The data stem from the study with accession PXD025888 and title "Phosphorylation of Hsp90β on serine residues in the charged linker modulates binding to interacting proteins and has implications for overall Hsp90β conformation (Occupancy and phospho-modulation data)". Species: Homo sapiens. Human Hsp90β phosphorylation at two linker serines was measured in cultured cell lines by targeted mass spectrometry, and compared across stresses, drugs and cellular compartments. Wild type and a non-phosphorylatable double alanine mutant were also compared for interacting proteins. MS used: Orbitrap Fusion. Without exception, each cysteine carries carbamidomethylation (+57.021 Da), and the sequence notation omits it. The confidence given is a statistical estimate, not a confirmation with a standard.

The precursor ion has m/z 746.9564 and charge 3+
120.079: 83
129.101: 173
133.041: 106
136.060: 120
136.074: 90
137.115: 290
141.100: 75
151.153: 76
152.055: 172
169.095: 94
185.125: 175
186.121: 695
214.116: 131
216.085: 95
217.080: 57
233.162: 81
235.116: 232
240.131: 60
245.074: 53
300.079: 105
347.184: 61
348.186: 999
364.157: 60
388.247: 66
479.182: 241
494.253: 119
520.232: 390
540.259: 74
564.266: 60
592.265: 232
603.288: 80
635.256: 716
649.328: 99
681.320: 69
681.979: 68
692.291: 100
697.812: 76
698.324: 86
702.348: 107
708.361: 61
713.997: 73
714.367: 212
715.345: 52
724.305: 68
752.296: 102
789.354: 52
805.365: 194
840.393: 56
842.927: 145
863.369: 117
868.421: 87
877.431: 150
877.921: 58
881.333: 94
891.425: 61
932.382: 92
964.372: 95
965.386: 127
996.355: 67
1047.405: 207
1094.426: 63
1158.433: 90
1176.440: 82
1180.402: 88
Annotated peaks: y1 (185.125); y2 (348.186); y4 (520.232); y5 (635.256); y7 (863.369); b2 (214.116); b6 (692.291); b7 (805.365); y8-H3PO4 (932.382); y9-H3PO4 (1047.405); y10-H3PO4 (1176.440); y16-H3PO4^2 (964.372); a2 (186.121); int. ED-CO (217.080); int. PH (235.116); int. ED (245.074); int. PHE (364.157); int. PHED (479.182); int. PHEDI (592.265); int. PHEDIC (752.296); imm C(cam) (133.041); imm Y (136.074)
Top hit: NVPHEDICEDS(ph)DIDGDYR(+10)
Confidence in the match: 0.99
Close rivals: none
Monoisotopic mass: 2237.8448 Da; Mass error: +1.2 ppm; Matched intensity: 56%; Backbone bonds with an ion: 8 of 17; Protein: Importin subunit alpha-3 (KPNA4, O00629); Protein positions: 50-67